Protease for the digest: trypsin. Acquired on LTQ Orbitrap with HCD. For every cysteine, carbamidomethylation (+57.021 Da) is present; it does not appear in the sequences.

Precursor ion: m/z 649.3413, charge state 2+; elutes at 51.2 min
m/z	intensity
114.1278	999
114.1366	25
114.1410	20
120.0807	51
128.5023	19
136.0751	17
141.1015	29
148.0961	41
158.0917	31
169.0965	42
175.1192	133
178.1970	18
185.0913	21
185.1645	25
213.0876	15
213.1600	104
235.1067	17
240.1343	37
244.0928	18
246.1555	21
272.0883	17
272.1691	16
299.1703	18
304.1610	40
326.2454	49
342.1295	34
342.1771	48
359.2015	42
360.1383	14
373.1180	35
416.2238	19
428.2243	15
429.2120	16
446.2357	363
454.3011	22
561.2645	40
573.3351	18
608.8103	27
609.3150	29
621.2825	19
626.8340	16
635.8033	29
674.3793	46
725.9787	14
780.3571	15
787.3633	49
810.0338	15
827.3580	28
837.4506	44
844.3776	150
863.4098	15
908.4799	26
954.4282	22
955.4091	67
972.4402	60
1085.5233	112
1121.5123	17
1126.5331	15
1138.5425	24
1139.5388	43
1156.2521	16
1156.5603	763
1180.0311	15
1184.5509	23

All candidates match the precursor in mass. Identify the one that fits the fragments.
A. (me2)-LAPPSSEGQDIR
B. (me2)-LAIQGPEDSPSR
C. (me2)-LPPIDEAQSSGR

B = (me2)-LAIQGPEDSPSR.

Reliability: highly likely
Fragment ions: 114.1278 (a1) | 158.0917 (y1-NH3) | 175.1192 (y1) | 185.0913 (internal-SP) | 185.1645 (a2) | 213.1600 (b2) | 299.1703 (internal-IQG) | 326.2454 (b3) | 342.1295 (internal-PED) | 342.1771 (y3-NH3) | 359.2015 (y3) | 428.2243 (y4-H2O) | 429.2120 (y4-NH3) | 446.2357 (y4) | 454.3011 (b4) | 561.2645 (y5) | 787.3633 (y7) | 827.3580 (y8-NH3) | 844.3776 (y8) | 954.4282 (y9-H2O) | 955.4091 (y9-NH3) | 972.4402 (y9) | 1085.5233 (y10) | 1138.5425 (y11-H2O) | 1139.5388 (y11-NH3) | 1156.5603 (y11)